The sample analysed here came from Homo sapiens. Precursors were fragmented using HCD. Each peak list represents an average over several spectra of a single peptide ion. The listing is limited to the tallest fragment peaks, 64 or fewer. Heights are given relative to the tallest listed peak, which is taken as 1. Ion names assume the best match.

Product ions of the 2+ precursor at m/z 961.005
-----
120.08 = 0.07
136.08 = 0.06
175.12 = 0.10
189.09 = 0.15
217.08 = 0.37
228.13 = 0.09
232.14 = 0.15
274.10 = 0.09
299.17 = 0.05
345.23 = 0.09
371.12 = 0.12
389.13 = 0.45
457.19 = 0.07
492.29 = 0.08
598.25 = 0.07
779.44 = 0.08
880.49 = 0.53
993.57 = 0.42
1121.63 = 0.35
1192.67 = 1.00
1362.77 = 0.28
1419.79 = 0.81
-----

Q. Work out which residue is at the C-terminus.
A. Arginine, symbol R.

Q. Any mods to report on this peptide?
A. The answer is no.

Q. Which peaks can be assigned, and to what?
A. 175.12 y1, 232.14 y2, 345.23 y3, 492.29 y4, 779.44 y7, 880.49 y8, 993.57 y9, 1121.63 y10, 1192.67 y11, 1362.77 y13, 1419.79 y14, 217.08 b2, 274.10 b3, 389.13 b4, 371.12 b4-H2O, 598.25 b7-H2O, 189.09 a2, 228.13 internal IGG, 299.17 internal GGIA, 120.08 imm F

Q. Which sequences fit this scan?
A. SEGDIGGIAQITSSLFLGR
Confidence: 0.99
Also possible: none found

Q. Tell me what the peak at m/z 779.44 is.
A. Peak m/z 779.44 -> y7: the last 7 residues (SSLFLGR), charge 1+.

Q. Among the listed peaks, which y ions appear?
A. y1, y2, y3, y4, y7, y8, y9, y10, y11, y13 and y14.

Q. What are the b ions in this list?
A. b2, b3 and b4.

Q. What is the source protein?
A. Dual specificity protein phosphatase 14 (DUSP14, O95147), residues 20 to 38.